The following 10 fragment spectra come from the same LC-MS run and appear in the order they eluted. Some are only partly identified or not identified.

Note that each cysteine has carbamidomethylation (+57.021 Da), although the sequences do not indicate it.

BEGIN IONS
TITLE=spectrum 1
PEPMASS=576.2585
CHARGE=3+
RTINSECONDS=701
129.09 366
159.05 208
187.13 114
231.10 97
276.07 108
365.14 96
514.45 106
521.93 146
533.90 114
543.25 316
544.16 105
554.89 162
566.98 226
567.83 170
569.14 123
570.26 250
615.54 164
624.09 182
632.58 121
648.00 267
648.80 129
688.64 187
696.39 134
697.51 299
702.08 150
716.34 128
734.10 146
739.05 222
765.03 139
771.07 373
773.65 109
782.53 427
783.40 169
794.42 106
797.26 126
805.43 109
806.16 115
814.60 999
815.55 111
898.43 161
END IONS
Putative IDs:
- VSM[Oxidation]EQTHSDYEKEK (99%)
Share of listed intensity explained: 47% | Species: Toxoplasma gondii
Labelled peaks: y2+ = 276.07, y5+ = 696.39, y7+ = 898.43, y9++ = 569.14, y11++ = 697.51, y12++ = 771.07, y12+++ = 514.45, y13++ = 814.60, y13+++ = 543.25, b2+ = 187.13, y1-H2O+ = 129.09, y6-NH3+ = 794.42, a2+ = 159.05, precursor-H2O+++ = 570.26

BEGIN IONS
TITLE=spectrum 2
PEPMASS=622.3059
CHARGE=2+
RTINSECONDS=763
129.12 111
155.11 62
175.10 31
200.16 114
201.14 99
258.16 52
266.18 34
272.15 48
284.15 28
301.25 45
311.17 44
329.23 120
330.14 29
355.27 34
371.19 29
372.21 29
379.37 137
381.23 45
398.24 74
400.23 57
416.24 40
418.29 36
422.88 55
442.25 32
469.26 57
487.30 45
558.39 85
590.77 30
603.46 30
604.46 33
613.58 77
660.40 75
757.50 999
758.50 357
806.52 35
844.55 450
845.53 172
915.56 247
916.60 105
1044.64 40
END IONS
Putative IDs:
- AGAEASPGGQSGVR (99%)
Share of listed intensity explained: 81% | Species: Toxoplasma gondii
Labelled peaks: y1+ = 175.10, y4+ = 418.29, y6+ = 603.46, y7+ = 660.40, y8+ = 757.50, y8++ = 379.37, y9+ = 844.55, y9++ = 422.88, y10+ = 915.56, y11+ = 1044.64, y12++ = 558.39, b2+ = 129.12, b3+ = 200.16, b4+ = 329.23, b5+ = 400.23, b6+ = 487.30, b4-H2O+ = 311.17, b6-H2O+ = 469.26, a4+ = 301.25, a5+ = 372.21, y8+ iso1 = 758.50, y9+ iso1 = 845.53, y10+ iso1 = 916.60

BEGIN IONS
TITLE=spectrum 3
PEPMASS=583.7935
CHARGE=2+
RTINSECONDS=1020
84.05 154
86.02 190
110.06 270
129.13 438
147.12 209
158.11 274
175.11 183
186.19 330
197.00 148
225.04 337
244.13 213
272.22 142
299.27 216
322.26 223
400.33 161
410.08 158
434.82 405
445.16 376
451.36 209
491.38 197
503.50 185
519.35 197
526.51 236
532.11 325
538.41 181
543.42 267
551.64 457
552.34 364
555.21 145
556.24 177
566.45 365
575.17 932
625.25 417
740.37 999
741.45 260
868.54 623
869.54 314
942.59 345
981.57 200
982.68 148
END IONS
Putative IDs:
- NALKDSSEFR (99%)
Share of listed intensity explained: 51% | Species: Toxoplasma gondii
Labelled peaks: y1+ = 175.11, y2+ = 322.26, y3+ = 451.36, y4+ = 538.41, y5+ = 625.25, y6+ = 740.37, y7+ = 868.54, y7++ = 434.82, y8+ = 981.57, y8++ = 491.38, b2+ = 186.19, b3+ = 299.27, a2+ or y1-NH3+ = 158.11, precursor-H2O++ = 575.17, y6+ iso1 = 741.45, y7+ iso1 = 869.54, y8+ iso1 = 982.68

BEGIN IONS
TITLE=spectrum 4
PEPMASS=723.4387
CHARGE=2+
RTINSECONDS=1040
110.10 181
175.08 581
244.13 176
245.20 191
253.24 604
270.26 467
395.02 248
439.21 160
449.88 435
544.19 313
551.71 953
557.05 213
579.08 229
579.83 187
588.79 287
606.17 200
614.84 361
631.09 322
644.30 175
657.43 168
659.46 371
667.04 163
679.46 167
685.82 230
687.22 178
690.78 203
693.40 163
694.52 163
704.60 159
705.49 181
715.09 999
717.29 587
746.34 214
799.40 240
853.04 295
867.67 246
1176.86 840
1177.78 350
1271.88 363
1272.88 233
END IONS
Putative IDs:
- IRPVLHVNKVDR (90%)
Share of listed intensity explained: 36% | Species: Toxoplasma gondii
Labelled peaks: y1+ = 175.08, y7+ = 867.67, y10+ = 1176.86, y10++ = 588.79, y11++ = 667.04, b2+ = 270.26, b10++ = 579.08, b11+ = 1271.88, b2-NH3+ = 253.24, immonium H = 110.10, y10+ iso1 = 1177.78, b11+ iso1 = 1272.88

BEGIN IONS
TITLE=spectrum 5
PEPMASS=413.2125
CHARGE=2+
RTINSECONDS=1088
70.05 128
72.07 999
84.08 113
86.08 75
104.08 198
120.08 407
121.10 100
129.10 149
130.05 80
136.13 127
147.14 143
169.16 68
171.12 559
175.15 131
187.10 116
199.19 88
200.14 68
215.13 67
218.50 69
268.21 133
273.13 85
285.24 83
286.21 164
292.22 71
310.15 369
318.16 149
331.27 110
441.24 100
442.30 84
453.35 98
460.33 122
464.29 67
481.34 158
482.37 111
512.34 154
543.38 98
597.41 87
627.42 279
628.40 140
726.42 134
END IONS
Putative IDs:
- VVDAMYK (99%)
Share of listed intensity explained: 41% | Species: Toxoplasma gondii
Labelled peaks: y1+ = 147.14, y2+ = 310.15, y3+ = 441.24, y4+ = 512.34, y5+ = 627.42, y6+ = 726.42, b2+ = 199.19, y1-H2O+ = 129.10, y2-H2O+ = 292.22, a2+ = 171.12, a3+ = 286.21, immonium M = 104.08, immonium Y = 136.13, y5+ iso1 = 628.40

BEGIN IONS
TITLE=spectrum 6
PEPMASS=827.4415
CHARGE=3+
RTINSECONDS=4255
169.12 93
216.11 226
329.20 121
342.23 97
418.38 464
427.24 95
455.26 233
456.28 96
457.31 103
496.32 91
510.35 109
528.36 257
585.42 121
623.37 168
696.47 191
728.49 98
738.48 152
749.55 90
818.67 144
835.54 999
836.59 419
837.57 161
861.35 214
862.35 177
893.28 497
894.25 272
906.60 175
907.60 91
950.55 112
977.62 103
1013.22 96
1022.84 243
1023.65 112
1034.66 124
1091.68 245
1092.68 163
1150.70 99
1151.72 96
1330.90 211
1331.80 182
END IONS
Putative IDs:
- SQLQAPAPPM[Oxidation]IPAAGGAAPPLQQPR (99%)
Share of listed intensity explained: 66% | Species: Toxoplasma gondii
Labelled peaks: y6+ = 738.48, y7+ = 835.54, y7++ = 418.38, y8+ = 906.60, y9+ = 977.62, y10+ = 1034.66, y11+ = 1091.68, y14+ = 1330.90, y18++ = 893.28, b2+ = 216.11, b3+ = 329.20, b4+ = 457.31, b7+ = 696.47, b11+ = 1150.70, y5-H2O+ = 623.37, b5-H2O+ or y4-H2O+ = 510.35, y4+ or b5+ = 528.36, y7+ iso1 = 836.59, y8+ iso1 = 907.60, y11+ iso1 = 1092.68, y14+ iso1 = 1331.80

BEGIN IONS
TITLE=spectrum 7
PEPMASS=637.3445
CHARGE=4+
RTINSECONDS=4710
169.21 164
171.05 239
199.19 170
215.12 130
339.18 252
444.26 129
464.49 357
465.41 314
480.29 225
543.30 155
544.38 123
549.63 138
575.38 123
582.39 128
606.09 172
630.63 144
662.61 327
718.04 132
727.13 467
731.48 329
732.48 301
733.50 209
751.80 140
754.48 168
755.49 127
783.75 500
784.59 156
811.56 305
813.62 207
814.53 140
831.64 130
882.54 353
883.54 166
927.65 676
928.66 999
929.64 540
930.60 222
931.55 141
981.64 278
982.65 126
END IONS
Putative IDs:
- TPLAQANDAVLELIM[Oxidation]HPHVPVHK (99%)
Share of listed intensity explained: 38% | Species: Toxoplasma gondii
Labelled peaks: y4+ = 480.29, y7+ = 813.62, y9++ = 549.63, y10++ = 606.09, y11++ = 662.61, y12++ = 727.13, y13++ = 783.75, b2+ = 199.19, b6+ = 582.39, b8+ = 811.56, b9+ = 882.54, b10+ = 981.64, y12-H2O++ = 718.04, y7+ iso1 = 814.53, b9+ iso1 = 883.54, b10+ iso1 = 982.65

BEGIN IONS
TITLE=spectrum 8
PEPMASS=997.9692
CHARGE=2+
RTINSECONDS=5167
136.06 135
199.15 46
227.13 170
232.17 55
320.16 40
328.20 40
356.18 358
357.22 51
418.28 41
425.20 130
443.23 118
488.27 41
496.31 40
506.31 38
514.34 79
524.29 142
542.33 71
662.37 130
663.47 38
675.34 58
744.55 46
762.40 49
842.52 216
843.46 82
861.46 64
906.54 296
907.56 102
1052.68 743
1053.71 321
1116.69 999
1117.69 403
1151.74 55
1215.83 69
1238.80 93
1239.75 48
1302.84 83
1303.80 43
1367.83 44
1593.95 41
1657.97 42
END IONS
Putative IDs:
- SSYPEESVPIPM[Oxidation]PFWGR (99%)
Share of listed intensity explained: 47% | Species: Toxoplasma gondii
Labelled peaks: y2+ = 232.17, y3+ = 418.28, y5+ = 662.37, y7+ = 906.54, y9+ = 1116.69, y10+ = 1215.83, y11+ = 1302.84, y14+ = 1657.97, b3-H2O+ = 320.16, b6-H2O+ = 675.34, b7-H2O+ = 762.40, b8-H2O+ = 861.46, immonium Y = 136.06, y5+ iso1 = 663.47, y7+ iso1 = 907.56, y9+ iso1 = 1117.69, y11+ iso1 = 1303.80

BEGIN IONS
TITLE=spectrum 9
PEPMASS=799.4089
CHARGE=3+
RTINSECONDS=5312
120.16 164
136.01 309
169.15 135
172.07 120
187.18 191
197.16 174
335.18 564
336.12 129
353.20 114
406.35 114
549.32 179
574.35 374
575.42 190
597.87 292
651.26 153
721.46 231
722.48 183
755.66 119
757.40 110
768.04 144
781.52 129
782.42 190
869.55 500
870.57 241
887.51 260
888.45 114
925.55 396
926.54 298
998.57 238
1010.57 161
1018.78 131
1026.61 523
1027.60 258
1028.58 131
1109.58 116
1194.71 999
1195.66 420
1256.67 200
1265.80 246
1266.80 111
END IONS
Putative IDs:
- QTAPTTSSIPVSSLTGFFPGASSR (60%)
- something else (40%)
Labelled peaks: y6+ = 574.35, y7+ = 721.46, y9+ = 925.55, y10+ = 1026.61, y15++ = 755.66, b9+ = 887.51, b8-NH3+ = 757.40, b9-H2O+ = 869.55, immonium F = 120.16, y6+ iso1 = 575.42, b9-H2O+ iso1 = 870.57, b9+ iso1 = 888.45, y9+ iso1 = 926.54, y10+ iso1 = 1027.60

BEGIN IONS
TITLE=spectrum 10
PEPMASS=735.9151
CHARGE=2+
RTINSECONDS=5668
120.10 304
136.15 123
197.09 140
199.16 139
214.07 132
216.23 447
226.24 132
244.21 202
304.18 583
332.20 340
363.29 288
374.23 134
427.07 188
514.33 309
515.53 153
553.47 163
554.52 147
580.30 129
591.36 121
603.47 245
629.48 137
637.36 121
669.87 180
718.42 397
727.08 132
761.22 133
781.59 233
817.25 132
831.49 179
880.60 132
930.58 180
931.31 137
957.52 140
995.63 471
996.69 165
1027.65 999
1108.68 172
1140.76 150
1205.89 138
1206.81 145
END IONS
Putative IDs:
- TNFLDVDLPVLPK (99%)
Share of listed intensity explained: 35% | Species: Toxoplasma gondii
Labelled peaks: y2+ = 244.21, y5+ = 553.47, y7+ = 781.59, y8+ = 880.60, y9+ = 995.63, y10+ = 1108.68, b2+ = 216.23, b3+ = 363.29, b5+ = 591.36, y2-H2O+ = 226.24, b2-NH3+ = 199.16, precursor-H2O++ = 727.08, immonium F = 120.10, y9+ iso1 = 996.69

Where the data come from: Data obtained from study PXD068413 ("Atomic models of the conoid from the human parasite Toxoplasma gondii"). Source organism: Toxoplasma gondii. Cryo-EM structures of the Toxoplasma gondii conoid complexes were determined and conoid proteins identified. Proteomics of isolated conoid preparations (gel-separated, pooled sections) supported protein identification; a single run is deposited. The digesting enzyme was trypsin. Spectrometer: Orbitrap Eclipse. Fragment tolerance: 0.5 m/z.